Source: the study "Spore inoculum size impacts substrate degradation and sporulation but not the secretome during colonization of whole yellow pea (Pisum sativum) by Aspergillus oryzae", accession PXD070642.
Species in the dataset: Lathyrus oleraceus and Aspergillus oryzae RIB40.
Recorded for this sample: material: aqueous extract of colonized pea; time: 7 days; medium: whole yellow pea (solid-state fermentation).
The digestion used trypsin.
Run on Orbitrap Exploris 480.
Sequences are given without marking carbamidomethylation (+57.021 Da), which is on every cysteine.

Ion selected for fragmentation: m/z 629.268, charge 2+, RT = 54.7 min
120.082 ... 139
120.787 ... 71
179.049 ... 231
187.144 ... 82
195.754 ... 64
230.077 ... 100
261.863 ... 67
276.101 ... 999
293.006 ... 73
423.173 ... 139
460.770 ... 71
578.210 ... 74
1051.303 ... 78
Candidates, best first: {"NDASAGGYVFPC": "75%"}
Observed mass: 1256.521 Da
Fragment ions:
120.082: immonium F
179.049: y(1)
230.077: b(2)
276.101: y(2)
423.173: y(3)